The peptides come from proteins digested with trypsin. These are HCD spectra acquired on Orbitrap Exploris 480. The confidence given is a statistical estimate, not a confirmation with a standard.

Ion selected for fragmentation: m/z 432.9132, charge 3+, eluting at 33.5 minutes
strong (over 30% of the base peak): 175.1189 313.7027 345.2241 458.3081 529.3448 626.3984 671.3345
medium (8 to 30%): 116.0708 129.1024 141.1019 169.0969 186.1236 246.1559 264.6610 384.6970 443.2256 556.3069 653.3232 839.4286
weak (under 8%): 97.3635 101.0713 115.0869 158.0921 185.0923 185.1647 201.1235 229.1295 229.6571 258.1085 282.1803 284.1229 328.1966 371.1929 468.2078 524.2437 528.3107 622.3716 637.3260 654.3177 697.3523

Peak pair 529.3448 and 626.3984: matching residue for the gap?
The spacing comes out at 97.0536. That corresponds to proline (P), residue mass 97.0528.

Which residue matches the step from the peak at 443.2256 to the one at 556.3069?
The spacing comes out at 113.0813. That corresponds to leucine or isoleucine (L/I), residue mass 113.0841.

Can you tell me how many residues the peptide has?
12 residues long.

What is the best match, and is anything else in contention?
GKQELDPALVAR, probability 0.99

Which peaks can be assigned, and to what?
m/z 175.1189: y1
m/z 246.1559: y2
m/z 345.2241: y3
m/z 458.3081: y4
m/z 229.6571: y4(2+)
m/z 529.3448: y5
m/z 626.3984: y6
m/z 313.7027: y6(2+)
m/z 186.1236: b2
m/z 443.2256: b4
m/z 556.3069: b5
m/z 671.3345: b6
m/z 384.6970: b7(2+)
m/z 839.4286: b8
m/z 158.0921: y1-NH3
m/z 229.1295: y2-NH3
m/z 328.1966: y3-NH3
m/z 169.0969: b2-NH3
m/z 653.3232: b6-H2O
m/z 528.3107: a5
m/z 258.1085: int QE
m/z 282.1803: int PAL
m/z 284.1229: int DPA
m/z 371.1929: int QEL
m/z 101.0713: immonium Q

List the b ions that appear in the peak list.
b2, b4, b5, b6, b7 and b8.